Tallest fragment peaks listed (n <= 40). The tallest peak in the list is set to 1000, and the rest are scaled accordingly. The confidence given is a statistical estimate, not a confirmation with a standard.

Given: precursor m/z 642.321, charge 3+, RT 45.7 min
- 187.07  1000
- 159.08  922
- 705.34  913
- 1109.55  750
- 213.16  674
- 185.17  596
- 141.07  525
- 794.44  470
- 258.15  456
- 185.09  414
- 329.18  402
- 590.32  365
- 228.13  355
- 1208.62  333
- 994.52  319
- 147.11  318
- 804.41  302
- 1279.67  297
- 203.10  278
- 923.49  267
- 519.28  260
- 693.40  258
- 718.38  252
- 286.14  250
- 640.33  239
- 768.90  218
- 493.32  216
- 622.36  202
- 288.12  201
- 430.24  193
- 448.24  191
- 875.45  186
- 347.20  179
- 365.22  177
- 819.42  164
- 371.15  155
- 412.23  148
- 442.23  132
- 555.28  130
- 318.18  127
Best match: GETTTK[+27.9949]AVDAETAEKAFK (90%)
Chemical formula: C82H133N21O32
Theoretical neutral mass: 1923.9426 Da
Share of listed intensity explained: 66%
Cleavages seen: 15 of 17
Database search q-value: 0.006
From protein: Immunoglobulin G-binding protein G (spg, P06654)
Residues: 310-327
Protein's organism: Streptococcus sp.
Observed mass: 1923.941 Da
Order taken from the database: G1-E2, A16-F17
What each peak is:
m/z 147.11: y1
m/z 365.22: y3
m/z 493.32: y4
m/z 622.36: y5
m/z 693.40: y6
m/z 794.44: y7
m/z 923.49: y8
m/z 994.52: y9
m/z 1109.55: y10
m/z 555.28: y10++
m/z 1208.62: y11
m/z 1279.67: y12
m/z 640.33: y12++
m/z 718.38: y13++
m/z 768.90: y14++
m/z 819.42: y15++
m/z 187.07: b2
m/z 288.12: b3
m/z 371.15: b4-H2O
m/z 159.08: a2
m/z 185.09: internal TT-H2O
m/z 203.10: internal TT
m/z 228.13: internal K[+27.9949]A
m/z 258.15: internal TK[+27.9949]
m/z 286.14: internal AVD
m/z 329.18: internal TK[+27.9949]A
m/z 442.23: internal K[+27.9949]AVD

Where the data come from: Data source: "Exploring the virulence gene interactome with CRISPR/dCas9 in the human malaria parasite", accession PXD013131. Sampled organism(s): Plasmodium falciparum 3D7. The sample: strain: 3D7. For digestion, trypsin was used. The instrument was Q Exactive HF-X, and the fragmentation method was HCD.